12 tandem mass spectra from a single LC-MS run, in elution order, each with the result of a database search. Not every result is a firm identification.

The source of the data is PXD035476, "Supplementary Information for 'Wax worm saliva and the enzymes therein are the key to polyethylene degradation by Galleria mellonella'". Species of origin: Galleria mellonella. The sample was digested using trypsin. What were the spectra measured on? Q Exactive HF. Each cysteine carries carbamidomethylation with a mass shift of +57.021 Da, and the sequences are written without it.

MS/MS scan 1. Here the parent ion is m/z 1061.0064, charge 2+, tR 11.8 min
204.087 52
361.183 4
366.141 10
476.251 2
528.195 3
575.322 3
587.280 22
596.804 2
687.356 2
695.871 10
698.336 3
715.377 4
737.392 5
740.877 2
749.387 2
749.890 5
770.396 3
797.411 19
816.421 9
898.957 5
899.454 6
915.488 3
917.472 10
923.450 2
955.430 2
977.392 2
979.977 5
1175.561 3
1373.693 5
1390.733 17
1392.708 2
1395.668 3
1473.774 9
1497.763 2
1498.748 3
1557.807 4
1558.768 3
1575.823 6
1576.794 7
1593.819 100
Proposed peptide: VVYN(+730.26)VTKPEGER (0.90)
Matched peaks: y3+ (361.183), y5+ (587.280), y6+ (715.377), y7+ (816.421), y8+ (915.488), y10++ (596.804), b4+ (476.251), b5+ (575.322), y10-NH3+ (1175.561), oxonium HexNAc (204.087), oxonium HexHexNAc (366.141), oxonium Hex2HexNAc (528.195), Y0++ (695.871), Y1++ (797.411), Y2++ (898.957), Y3++ (979.977), Y0+ (1390.733), Y1+ (1593.819), Y2++ isotope (899.454)

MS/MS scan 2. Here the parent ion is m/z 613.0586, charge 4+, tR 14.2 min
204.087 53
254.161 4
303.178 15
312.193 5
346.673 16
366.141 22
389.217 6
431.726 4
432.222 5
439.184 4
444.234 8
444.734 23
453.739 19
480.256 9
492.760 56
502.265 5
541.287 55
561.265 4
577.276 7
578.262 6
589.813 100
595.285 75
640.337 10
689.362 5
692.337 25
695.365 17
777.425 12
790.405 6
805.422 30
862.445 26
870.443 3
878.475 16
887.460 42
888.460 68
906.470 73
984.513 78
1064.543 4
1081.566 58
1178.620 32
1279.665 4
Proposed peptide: RPPEDPITPPPPTKEEQR plus O-linked sugar of composition HexNAc1Hex1 (+365.132 Da), site not determined (0.90)
Matched peaks: y2+ (303.178), y3+ (432.222), y4+ (561.265), y5+ (689.362), y6+ (790.405), y7+ (887.460), y7++ (444.234), y8+ (984.513), y8++ (492.760), y9+ (1081.566), y9++ (541.287), y10+ (1178.620), y10++ (589.813), y11+ (1279.665), y11++ (640.337), b2+ (254.161), b4+ (480.256), b5+ (595.285), b6+ (692.337), b6++ (346.673), b7+ (805.422), b8+ (906.470), b8++ (453.739), b9++ (502.265), y9-NH3+ (1064.543), b5-H2O+ (577.276), b5-NH3+ (578.262), b8-H2O+ (888.460), b8-H2O++ (444.734), a7+ (777.425), a8+ (878.475), oxonium HexNAc (204.087), oxonium HexHexNAc (366.141), Y0+++ (695.365), int. PIT (312.193), int. PPPP (389.217), int. PPED (439.184)

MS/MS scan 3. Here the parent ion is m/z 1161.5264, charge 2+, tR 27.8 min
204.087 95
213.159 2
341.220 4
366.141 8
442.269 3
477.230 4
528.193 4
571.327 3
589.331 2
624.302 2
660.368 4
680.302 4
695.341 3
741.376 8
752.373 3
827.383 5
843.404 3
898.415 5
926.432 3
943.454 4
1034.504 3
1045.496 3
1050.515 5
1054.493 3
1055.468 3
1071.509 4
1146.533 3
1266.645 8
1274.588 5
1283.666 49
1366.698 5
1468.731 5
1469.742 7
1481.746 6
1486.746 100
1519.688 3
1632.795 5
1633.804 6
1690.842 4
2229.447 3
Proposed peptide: LVQTFAFN(+1038.38)ESK (0.90)
Matched peaks: y4+ (477.230), y5+ (624.302), y6+ (695.341), y8+ (943.454), y9+ (1071.509), b2+ (213.159), b3+ (341.220), b4+ (442.269), b5+ (589.331), b6+ (660.368), b9+ (1050.515), y8-NH3+ (926.432), y9-NH3+ (1054.493), b5-H2O+ (571.327), oxonium HexNAc (204.087), oxonium HexHexNAc (366.141), oxonium Hex2HexNAc (528.193), Y0+ (1283.666), Y1+ (1486.746), Y1+Fuc+ (1632.795), Y1+Fuc+ isotope (1633.804)

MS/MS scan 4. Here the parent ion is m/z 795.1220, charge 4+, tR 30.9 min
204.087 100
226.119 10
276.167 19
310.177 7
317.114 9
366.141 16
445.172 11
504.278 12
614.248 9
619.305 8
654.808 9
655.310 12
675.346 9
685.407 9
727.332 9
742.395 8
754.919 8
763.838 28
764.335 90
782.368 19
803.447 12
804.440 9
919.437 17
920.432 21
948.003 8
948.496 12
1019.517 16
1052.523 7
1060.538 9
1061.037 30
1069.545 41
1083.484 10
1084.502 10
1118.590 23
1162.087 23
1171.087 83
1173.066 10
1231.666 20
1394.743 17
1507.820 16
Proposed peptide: EN(+1038.38)SSNVLYIVTDKHEVYK with an M+1 precursor (0.90)
Matched peaks: y2+ (310.177), y5+ (675.346), y6+ (803.447), y8+ (1019.517), y9+ (1118.590), y10+ (1231.666), y11+ (1394.743), y12+ (1507.820), y16++ (948.003), b6-NH3+ (614.248), b7-NH3+ (727.332), oxonium HexNAc (204.087), oxonium HexHexNAc (366.141), Y0++ (1069.545), Y1++ (1171.087)

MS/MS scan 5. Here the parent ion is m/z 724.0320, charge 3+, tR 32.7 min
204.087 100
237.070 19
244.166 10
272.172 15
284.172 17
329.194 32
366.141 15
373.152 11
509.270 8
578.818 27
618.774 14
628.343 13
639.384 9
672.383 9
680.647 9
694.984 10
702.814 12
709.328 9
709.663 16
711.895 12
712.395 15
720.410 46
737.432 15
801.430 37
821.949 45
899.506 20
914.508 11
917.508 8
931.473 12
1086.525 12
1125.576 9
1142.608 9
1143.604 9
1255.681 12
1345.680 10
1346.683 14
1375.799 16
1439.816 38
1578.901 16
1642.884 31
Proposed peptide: AIINN(+730.26)ISM(+15.99)GLLHK (0.90)
Matched peaks: y2+ (284.172), y7+ (801.430), y8+ (914.508), y10+ (1142.608), y11+ (1255.681), y11++ (628.343), b6+ (639.384), y7-CH4SO+ (737.432), y10-NH3+ (1125.576), b5-NH3+ (509.270), oxonium HexNAc (204.087), oxonium HexHexNAc (366.141), Y0++ (720.410), Y1++ (821.949), Y0+ (1439.816), Y1+ (1642.884), y10+ isotope (1143.604)

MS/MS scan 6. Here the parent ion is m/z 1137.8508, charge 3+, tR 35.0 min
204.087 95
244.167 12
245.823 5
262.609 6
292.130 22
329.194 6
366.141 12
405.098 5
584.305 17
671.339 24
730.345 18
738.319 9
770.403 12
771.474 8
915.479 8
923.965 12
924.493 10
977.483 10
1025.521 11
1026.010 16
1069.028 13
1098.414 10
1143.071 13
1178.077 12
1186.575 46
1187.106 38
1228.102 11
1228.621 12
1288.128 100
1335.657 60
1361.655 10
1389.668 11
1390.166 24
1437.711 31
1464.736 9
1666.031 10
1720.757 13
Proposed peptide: YQFSPNATKPGTFYVSPNEPK plus an N-glycan near 1038 Da; its composition is open, taking the precursor as the M+1 isotope peak (0.90)
Matched peaks: y2+ (244.167), y5+ (584.305), y6+ (671.339), y7+ (770.403), y12+ (1335.657), y17++ (923.965), b2+ (292.130), oxonium HexNAc (204.087), oxonium HexHexNAc (366.141), Y0++ (1186.575), Y1++ (1288.128), Y2++ (1389.668), Y2++ isotope (1390.166)

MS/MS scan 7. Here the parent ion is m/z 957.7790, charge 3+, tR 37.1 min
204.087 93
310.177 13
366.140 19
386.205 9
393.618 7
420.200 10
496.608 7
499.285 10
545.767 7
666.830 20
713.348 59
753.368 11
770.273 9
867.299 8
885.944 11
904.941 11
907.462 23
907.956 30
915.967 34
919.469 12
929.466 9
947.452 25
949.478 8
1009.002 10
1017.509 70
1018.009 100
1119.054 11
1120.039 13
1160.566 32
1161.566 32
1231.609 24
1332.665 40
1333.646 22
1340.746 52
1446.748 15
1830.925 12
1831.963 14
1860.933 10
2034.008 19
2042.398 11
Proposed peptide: ASINITAGGVGHSFVNMR with an N-glycan of about 1038 Da, composition not settled, taking the precursor as the M+2 isotope peak (0.90)
Matched peaks: y3+ (420.200), y6+ (753.368), y8+ (947.452), y11+ (1160.566), y12+ (1231.609), y13+ (1332.665), y13++ (666.830), b4+ (386.205), b5+ (499.285), oxonium HexNAc (204.087), oxonium HexHexNAc (366.140), Y0++ (915.967), Y1++ (1017.509), Y2++ (1119.054), Y0+ (1830.925), Y1+ (2034.008), Y1++ isotope (1018.009), y11+ isotope (1161.566)

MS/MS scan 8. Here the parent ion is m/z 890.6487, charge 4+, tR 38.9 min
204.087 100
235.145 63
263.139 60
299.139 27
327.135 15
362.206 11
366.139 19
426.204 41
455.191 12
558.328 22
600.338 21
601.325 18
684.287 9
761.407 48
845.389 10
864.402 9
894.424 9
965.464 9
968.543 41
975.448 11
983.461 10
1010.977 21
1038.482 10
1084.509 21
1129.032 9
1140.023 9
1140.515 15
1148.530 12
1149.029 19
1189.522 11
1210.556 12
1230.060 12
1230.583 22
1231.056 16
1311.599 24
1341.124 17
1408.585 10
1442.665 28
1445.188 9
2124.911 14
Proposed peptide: VYYYQFAYVGTHSHYEDPVTNK carrying about 876 Da of N-glycan of unsettled composition, taking the precursor as the M+2 isotope peak (0.90)
Matched peaks: y3+ (362.206), y5+ (558.328), y8+ (965.464), b2+ (263.139), b3+ (426.204), b6+ (864.402), y9-H2O+ (1084.509), y18-NH3++ (1038.482), a2+ (235.145), oxonium HexNAc (204.087), oxonium HexHexNAc (366.139), Y0+++ (894.424), Y0++ (1341.124), Y1++ (1442.665), int. YY-CO (299.139), int. YY (327.135)

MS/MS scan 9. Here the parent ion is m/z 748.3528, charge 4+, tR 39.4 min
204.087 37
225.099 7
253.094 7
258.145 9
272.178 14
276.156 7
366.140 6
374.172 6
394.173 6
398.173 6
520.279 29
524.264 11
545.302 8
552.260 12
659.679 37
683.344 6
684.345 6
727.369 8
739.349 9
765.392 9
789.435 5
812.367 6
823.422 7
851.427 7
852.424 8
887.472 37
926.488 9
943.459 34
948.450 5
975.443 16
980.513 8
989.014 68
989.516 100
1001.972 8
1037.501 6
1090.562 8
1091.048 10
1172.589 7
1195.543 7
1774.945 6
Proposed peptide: KNYTVELHELESLAK carrying about 1216 Da of N-glycan of unsettled composition (0.90)
Matched peaks: y7+ (789.435), y8+ (926.488), y14++ (823.422), oxonium HexNAc (204.087), oxonium HexHexNAc (366.140), Y1+++ (659.679), Y2+++ (727.369), Y0++ (887.472), Y1++ (989.014), Y2++ (1090.562), Y1++ isotope (989.516)

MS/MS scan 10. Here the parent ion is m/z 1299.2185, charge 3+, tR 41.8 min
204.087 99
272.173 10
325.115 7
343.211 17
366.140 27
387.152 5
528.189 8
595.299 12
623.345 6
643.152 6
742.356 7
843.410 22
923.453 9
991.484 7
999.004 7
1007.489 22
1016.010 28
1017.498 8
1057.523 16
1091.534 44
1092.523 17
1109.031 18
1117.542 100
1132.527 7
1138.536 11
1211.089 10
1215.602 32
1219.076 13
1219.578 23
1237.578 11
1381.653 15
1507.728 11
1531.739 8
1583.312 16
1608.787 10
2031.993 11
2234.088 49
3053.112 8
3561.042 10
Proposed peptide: IEDAANLN(+1864.63)VTFTFHDAPR (0.90)
Matched peaks: y2+ (272.173), y3+ (343.211), y5+ (595.299), y6+ (742.356), y7+ (843.410), y9+ (1091.534), b9-NH3+ (923.453), oxonium HexNAc (204.087), oxonium HexHexNAc (366.140), oxonium Hex2HexNAc (528.189), Y0++ (1016.010), Y1++ (1117.542), Y2++ (1219.076), Y1+ (2234.088), int. EDAA (387.152), Y2++ isotope (1219.578)

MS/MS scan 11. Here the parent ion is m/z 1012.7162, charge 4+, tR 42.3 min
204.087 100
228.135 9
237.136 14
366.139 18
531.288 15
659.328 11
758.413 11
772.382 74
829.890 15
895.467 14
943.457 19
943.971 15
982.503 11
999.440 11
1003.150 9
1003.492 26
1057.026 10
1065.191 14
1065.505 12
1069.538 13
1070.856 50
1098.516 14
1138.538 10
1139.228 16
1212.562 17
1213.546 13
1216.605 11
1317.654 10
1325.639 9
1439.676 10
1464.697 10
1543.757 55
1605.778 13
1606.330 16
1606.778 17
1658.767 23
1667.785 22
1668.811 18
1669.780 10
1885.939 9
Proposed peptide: HVNGTTEGVNINIDPETFSSHNIGEAVR, glycosylated (about 1038 Da of glycan, composition uncertain), taking the precursor as the M+2 isotope peak (0.90)
Matched peaks: y5+ (531.288), y7+ (758.413), y8+ (895.467), y9+ (982.503), y10+ (1069.538), y11+ (1216.605), y12+ (1317.654), y12++ (659.328), y14+ (1543.757), y14++ (772.382), y15+ (1658.767), y15++ (829.890), y17+ (1885.939), y17++ (943.457), y19++ (1057.026), b2+ (237.136), b14+ (1464.697), oxonium HexNAc (204.087), oxonium HexHexNAc (366.139), Y0+++ (1003.150), Y1+++ (1070.856), Y2+++ (1138.538), Y1++ (1605.778), int. NI (228.135), Y0+++ isotope (1003.492)

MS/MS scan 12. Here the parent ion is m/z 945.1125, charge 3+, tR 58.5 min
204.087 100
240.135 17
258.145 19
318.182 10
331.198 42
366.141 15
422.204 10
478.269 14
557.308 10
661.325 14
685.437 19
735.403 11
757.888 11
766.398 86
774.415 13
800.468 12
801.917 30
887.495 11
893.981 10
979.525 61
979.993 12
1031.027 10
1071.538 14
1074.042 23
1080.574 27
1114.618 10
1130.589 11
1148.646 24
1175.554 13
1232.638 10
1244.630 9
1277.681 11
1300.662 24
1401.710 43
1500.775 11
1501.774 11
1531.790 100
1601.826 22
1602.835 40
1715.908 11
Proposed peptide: no reliable match